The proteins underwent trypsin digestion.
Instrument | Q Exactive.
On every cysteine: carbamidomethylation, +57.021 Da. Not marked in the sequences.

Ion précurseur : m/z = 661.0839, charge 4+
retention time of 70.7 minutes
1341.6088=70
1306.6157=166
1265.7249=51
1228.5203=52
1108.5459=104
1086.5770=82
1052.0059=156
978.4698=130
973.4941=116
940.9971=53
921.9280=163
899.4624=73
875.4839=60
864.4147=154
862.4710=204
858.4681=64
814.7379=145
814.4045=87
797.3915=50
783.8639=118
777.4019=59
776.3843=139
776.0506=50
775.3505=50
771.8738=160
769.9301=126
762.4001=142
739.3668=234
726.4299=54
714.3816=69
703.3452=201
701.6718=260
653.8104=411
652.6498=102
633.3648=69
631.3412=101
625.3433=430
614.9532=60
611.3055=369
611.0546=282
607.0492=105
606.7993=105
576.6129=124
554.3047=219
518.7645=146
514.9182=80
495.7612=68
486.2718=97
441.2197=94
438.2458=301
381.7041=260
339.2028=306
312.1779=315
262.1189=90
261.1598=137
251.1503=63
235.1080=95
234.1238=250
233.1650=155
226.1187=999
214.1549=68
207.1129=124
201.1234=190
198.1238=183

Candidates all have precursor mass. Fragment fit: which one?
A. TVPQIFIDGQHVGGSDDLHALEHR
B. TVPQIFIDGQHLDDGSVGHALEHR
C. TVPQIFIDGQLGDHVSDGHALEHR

Best fit: A
For the b and y ions, the match counts are 26 for A, 21 for B and 20 for C.

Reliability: very strong, 99%
Peak assignments: {"312.1779": "y_2", "441.2197": "y_3", "554.3047": "y_4", "625.3433": "y_5", "762.4001": "y_6", "381.7041": "y_6++", "875.4839": "y_7", "438.2458": "y_7++", "495.7612": "y_8++", "1306.6157": "y_12", "653.8104": "y_12++", "703.3452": "y_13++", "771.8738": "y_14++", "514.9182": "y_14+++", "864.4147": "y_16++", "576.6129": "y_16+++", "921.9280": "y_17++", "614.9532": "y_17+++", "978.4698": "y_18++", "652.6498": "y_18+++", "1052.0059": "y_19++", "701.6718": "y_19+++", "1108.5459": "y_20++", "739.3668": "y_20+++", "814.4045": "y_22+++", "611.0546": "y_22++++", "201.1234": "b_2", "973.4941": "y_8-NH3", "198.1238": "int. PQ-CO", "226.1187": "int. PQ", "233.1650": "int. IF-CO", "251.1503": "int. LH", "261.1598": "int. IF", "339.2028": "int. PQI", "486.2718": "int. PQIF", "714.3816": "int. PQIFID", "611.3055": "y_22++++ iso1", "814.7379": "y_22+++ iso1"}